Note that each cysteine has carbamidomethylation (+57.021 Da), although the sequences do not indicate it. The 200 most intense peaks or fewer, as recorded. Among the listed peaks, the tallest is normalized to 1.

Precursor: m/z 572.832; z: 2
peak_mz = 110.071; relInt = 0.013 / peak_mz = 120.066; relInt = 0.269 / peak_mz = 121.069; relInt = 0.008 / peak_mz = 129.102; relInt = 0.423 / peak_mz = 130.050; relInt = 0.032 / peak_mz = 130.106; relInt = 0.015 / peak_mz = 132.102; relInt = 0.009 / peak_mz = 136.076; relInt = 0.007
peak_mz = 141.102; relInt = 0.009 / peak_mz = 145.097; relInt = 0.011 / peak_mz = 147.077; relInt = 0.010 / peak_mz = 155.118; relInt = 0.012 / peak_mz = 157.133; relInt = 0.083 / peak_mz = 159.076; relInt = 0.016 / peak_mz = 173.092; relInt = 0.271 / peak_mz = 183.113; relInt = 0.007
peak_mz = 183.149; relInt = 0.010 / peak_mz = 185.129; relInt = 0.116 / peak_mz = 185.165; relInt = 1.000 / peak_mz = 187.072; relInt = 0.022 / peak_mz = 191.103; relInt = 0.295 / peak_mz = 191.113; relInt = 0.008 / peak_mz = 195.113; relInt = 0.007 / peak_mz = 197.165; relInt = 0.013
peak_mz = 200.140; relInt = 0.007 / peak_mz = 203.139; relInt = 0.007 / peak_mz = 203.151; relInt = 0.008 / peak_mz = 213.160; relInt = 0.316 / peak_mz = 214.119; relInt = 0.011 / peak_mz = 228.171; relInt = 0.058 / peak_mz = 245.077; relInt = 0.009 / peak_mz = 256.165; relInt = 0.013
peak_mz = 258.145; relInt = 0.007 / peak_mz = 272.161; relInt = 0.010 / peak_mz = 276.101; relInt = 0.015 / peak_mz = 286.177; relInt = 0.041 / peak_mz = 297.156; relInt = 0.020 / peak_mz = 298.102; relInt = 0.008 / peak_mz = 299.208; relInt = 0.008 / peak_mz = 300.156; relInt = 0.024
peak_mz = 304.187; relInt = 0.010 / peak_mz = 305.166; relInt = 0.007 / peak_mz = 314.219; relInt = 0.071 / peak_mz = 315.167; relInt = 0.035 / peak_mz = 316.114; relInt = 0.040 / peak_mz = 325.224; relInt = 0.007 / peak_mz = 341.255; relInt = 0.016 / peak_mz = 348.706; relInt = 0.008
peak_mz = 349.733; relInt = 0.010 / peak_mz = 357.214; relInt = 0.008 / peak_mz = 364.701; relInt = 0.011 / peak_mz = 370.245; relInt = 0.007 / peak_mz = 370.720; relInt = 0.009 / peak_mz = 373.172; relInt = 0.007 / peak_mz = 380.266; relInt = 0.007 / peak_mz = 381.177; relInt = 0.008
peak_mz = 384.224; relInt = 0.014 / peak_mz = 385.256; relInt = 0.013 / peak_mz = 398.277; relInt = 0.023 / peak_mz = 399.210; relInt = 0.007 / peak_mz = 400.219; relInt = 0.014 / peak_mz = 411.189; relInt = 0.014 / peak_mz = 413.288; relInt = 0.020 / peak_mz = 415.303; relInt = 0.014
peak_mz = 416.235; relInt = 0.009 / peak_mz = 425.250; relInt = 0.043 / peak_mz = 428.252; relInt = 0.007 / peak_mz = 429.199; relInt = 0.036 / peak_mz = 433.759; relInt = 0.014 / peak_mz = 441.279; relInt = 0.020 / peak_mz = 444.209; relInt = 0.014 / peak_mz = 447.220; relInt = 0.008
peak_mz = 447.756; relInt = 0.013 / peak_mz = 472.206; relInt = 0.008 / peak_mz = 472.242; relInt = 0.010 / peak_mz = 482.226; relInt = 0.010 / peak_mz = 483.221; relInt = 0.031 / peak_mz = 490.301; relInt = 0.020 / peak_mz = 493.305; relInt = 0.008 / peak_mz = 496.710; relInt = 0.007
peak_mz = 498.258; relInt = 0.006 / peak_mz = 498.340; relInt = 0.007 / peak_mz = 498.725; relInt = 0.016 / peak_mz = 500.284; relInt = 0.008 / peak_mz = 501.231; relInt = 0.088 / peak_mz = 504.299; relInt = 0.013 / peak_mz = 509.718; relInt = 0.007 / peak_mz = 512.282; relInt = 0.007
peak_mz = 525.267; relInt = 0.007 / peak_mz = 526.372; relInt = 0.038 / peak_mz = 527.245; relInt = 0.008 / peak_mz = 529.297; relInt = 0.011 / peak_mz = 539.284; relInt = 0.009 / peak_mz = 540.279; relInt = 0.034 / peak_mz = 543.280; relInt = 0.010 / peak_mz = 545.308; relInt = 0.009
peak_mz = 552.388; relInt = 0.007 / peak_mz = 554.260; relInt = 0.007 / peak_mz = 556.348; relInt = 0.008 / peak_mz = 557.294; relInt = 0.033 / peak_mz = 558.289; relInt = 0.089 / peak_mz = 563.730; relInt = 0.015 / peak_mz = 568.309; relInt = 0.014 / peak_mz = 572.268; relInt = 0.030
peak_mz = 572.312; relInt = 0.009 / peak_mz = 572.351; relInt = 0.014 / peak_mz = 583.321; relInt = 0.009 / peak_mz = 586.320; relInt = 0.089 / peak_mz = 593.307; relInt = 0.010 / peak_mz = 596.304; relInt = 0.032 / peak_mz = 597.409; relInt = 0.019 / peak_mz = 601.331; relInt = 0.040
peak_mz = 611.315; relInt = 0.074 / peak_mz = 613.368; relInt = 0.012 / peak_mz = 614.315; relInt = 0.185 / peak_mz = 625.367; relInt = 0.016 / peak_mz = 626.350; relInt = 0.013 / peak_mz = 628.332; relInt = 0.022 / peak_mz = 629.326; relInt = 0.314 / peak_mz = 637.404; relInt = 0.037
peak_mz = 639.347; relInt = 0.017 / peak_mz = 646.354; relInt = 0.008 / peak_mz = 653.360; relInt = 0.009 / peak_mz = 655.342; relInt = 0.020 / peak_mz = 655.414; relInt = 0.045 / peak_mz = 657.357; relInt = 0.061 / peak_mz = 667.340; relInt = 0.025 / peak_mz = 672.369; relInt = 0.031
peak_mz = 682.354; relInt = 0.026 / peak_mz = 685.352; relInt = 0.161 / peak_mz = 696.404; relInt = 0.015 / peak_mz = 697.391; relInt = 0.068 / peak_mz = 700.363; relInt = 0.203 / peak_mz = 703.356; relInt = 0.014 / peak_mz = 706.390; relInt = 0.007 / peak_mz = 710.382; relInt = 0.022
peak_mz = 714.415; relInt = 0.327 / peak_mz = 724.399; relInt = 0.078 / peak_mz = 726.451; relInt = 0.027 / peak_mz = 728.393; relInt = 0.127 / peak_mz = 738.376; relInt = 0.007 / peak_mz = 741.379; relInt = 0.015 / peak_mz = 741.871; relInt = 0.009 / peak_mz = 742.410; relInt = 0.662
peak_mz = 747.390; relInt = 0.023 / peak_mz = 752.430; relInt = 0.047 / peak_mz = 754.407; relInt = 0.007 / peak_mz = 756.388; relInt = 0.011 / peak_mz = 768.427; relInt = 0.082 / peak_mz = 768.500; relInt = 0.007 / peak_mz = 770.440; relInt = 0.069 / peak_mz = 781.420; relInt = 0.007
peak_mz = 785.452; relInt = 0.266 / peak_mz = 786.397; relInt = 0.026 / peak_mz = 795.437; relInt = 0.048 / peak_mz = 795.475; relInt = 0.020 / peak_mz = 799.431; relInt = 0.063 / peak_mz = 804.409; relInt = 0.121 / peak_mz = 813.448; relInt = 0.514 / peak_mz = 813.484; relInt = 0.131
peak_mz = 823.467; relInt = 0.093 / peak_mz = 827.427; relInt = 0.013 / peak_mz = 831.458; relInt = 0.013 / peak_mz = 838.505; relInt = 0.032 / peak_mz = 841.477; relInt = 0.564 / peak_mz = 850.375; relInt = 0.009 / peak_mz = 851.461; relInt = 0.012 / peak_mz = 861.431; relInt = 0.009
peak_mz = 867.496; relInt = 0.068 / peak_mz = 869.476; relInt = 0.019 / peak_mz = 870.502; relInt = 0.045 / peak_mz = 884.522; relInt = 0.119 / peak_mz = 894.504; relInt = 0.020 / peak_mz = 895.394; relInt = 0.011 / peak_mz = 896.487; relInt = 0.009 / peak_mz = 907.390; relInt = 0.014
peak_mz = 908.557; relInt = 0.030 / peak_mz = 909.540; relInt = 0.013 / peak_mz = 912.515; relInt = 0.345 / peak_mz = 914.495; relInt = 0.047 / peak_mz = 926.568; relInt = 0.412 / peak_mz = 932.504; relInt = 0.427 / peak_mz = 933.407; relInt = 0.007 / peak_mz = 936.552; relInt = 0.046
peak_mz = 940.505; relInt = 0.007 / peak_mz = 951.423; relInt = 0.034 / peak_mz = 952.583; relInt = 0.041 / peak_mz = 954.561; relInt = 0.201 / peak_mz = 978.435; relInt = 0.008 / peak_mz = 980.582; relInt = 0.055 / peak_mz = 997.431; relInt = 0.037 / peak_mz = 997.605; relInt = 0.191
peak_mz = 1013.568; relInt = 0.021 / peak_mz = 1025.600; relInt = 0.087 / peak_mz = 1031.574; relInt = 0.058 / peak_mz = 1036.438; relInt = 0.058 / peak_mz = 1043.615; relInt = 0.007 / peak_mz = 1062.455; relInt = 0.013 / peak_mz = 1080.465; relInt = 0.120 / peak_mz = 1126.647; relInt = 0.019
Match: IVKGKEDALAT [confident]
Molecular formula: C50H89N13O17
Protein's organism: Caenorhabditis elegans
Observed mass: 1143.649 Da
Termini: one end was not made by the enzyme
Residues the ladder does not order: none
Marked peaks: a2 185.165, b8 841.477, y9 932.504, a9 926.568, b2 213.160, y2 191.103, y2-H2O 173.092, y1 120.066, b9 954.561, a10 997.605, a8 813.484, y8 804.409, b8-H2O 823.467, b10 1025.600, int(KGK) 314.219, b7 770.440, y10 1031.574, b7-H2O 752.430, y9-H2O 914.495, b9-H2O 936.552, b6 655.414, y3-H2O 286.177, int(EDA) 316.114, b5 526.372, b6-H2O 637.404, int(EDAL) 429.199, int(GKE) 315.167, y8-H2O 786.397, int(DAL) 300.156, b4 398.277, y7 747.390, y10-H2O 1013.568, int(VKGK) 413.288, int(GKE-H2O) 297.156, b3 341.255, int(KEDA) 444.209, b10-H2O^2 504.299, int(ALA) 256.165, y5-H2O 472.242, y3 304.187, y1 iso1 121.069, y4-H2O 357.214, int(EDA-H2O) 298.102, int(KED) 373.172, b4-H2O 380.266

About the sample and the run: Derived from Caenorhabditis elegans. Sample conditions: strain: syp-4::ha(ie29); gfp::cosa-1(meIs8); genotype: HA-tagged SYP-4, GFP-tagged COSA-1; material: meiotic nuclei from germline; time: young adult (48 hours after L1); medium: peptone-enriched nematode growth medium with E. coli OP50; treatment: bait: anti-HA antibody (SYP-4::HA); extract: anti-HA immunoprecipitation, in-gel digestion. enzyme=chymotrypsin.